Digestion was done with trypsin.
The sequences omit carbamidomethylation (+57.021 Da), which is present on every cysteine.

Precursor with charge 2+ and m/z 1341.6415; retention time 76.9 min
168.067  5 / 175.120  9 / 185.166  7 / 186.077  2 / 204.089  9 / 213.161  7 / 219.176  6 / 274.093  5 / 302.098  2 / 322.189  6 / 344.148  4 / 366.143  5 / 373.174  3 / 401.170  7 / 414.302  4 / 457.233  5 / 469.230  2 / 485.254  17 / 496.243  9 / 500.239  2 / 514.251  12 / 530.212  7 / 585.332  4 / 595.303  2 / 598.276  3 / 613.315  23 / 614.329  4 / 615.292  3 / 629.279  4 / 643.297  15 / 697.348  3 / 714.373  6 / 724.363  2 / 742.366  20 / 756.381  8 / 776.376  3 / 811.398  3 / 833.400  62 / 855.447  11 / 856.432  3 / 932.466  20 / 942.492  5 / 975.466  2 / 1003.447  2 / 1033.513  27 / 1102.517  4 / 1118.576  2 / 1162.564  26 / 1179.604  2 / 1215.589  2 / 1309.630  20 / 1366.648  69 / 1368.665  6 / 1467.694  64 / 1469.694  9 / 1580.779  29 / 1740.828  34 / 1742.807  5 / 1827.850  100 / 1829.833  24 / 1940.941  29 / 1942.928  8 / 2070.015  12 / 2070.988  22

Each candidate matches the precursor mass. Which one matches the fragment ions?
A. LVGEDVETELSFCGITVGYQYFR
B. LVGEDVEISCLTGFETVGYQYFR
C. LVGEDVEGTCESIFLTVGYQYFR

LVGEDVEISCLTGFETVGYQYFR, choice B.

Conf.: 99%
Peaks accounted for:
| m/z | ion |
|---|---|
| 1827.850 | y15 |
| 1366.648 | y11 |
| 1467.694 | y12 |
| 833.400 | y6 |
| 1740.828 | y14 |
| 1580.779 | y13 |
| 1940.941 | y16 |
| 1033.513 | y8 |
| 1162.564 | y9 |
| 613.315 | b6 |
| 1309.630 | y10 |
| 742.366 | b7 |
| 932.466 | y7 |
| 485.254 | y3 |
| 514.251 | b5 |
| 2070.015 | b19 |
| 855.447 | b8 |
| 496.243 | b5-H2O |
| 175.120 | y1 |
| 401.170 | internal VGED |
| 185.166 | a2 |
| 213.161 | b2 |
| 322.189 | y2 |
| 714.373 | a7 |
| 942.492 | b9 |
| 457.233 | internal DVEI |
| 344.148 | internal EDV |
| 1102.517 | b10 |
| 776.376 | y5 |
| 302.098 | internal GED |
| 595.303 | b6-H2O |
| 1215.589 | b11 |
| 724.363 | b7-H2O |